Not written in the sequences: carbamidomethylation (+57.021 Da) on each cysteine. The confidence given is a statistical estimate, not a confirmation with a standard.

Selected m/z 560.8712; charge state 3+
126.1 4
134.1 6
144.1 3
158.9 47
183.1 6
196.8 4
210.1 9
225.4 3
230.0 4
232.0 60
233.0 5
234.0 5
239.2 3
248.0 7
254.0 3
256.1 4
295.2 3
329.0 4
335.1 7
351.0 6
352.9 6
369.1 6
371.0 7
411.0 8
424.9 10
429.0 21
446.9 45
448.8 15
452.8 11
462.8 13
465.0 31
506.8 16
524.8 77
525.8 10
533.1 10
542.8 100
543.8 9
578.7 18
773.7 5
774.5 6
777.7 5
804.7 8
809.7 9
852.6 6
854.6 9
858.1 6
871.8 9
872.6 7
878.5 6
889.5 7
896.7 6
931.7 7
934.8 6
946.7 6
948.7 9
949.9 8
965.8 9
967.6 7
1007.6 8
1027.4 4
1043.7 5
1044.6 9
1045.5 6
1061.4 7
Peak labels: y8++ at 452.8, b5+ at 533.1, b8++ at 446.9
Suggested sequence: QDSSDEDDDDDEAPK (confidence 0.60)

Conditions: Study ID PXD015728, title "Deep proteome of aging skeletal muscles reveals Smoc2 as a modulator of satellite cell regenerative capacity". The sample was obtained from Homo sapiens. Protein cleavage by trypsin. Instrument for these spectra: Orbitrap Fusion Lumos. MS2 resolution: low (0.5 m/z tolerance).